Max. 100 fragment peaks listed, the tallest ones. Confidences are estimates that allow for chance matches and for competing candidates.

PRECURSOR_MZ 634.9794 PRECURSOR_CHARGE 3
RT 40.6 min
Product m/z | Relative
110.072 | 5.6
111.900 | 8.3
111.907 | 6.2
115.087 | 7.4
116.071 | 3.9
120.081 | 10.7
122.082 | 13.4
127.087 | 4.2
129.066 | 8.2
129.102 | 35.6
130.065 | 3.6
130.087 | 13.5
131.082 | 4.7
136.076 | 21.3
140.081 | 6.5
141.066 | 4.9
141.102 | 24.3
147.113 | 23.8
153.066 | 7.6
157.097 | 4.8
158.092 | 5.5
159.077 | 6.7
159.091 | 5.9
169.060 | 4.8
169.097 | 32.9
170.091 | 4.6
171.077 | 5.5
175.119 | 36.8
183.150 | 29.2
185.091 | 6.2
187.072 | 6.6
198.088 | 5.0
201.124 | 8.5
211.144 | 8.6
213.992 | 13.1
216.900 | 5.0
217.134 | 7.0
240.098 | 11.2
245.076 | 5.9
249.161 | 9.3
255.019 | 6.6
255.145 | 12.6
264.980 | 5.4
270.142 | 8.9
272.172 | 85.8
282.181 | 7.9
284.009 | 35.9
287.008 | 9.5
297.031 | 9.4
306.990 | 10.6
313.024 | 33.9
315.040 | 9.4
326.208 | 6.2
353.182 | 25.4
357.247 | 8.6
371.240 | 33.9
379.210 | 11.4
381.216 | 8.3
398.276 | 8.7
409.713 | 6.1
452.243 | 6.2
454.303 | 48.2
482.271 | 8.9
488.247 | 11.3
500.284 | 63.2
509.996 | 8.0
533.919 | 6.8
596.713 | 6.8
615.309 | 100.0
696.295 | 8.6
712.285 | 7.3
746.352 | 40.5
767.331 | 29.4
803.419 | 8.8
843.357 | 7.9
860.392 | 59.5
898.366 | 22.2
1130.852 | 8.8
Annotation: 131.082: int(SA-CO), 141.066: int(SA-H2O), 141.102: a2, 158.092: y1-NH3, 159.077: int(SA), 169.097: b2, 175.119: y1, 183.150: int(PL-CO), 201.124: int(LS), 211.144: int(PL), 245.076: int(DE), 255.145: y2-NH3, 272.172: y2, 282.181: b3, 371.240: y3, 482.271: y4-H2O, 500.284: y4, 615.309: y5, 746.352: y6, 860.392: y7
Peptide matches:
1. APLSTVSANTTNMDEVPR, near certain
Mods: none; Precursor mass error: +0.6 ppm; Bonds covered: 9 of 17; Neutral mass: 1901.916 Da

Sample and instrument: The sample was taken from Homo sapiens. Protein cleavage by trypsin. Spectra were acquired by HCD fragmentation.